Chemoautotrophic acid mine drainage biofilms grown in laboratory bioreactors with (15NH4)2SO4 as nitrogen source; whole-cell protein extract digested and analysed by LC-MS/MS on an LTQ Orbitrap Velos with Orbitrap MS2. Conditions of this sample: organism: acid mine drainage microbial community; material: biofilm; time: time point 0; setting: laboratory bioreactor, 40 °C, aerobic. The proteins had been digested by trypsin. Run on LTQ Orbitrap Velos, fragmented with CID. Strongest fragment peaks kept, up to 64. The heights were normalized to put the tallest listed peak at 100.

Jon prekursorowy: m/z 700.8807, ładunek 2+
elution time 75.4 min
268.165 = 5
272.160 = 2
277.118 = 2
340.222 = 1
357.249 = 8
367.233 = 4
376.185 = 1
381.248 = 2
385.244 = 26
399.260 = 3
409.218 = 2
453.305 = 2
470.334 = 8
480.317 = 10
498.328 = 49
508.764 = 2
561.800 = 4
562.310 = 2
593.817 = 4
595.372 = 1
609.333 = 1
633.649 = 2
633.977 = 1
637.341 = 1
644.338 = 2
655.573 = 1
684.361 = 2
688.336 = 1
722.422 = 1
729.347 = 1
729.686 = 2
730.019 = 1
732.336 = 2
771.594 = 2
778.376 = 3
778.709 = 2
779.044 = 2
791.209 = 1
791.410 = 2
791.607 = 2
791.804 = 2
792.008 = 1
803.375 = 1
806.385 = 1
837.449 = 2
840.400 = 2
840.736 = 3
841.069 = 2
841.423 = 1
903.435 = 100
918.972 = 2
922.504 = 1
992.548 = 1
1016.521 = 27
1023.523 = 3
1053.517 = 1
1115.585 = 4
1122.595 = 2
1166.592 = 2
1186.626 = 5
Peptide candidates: {"ITAVLPYYAYAR": "50%", "ITAVIPYYAYAR": "50%"}
Observed mass: 1399.747 Da
Fragment ions under the best match:
b3-H2O+	268.165
int TAV	272.160
a4+	357.249
b4-H2O+	367.233
int AVLP	381.248
b4+	385.244
y3+	409.218
a5+	470.334
b5-H2O+	480.317
b5+	498.328
y8++	508.764
y10++	593.817
y11++	644.338
y6+	806.385
y7+	903.435
b9+	992.548
y8+	1016.521
y9+	1115.585
y10+	1186.626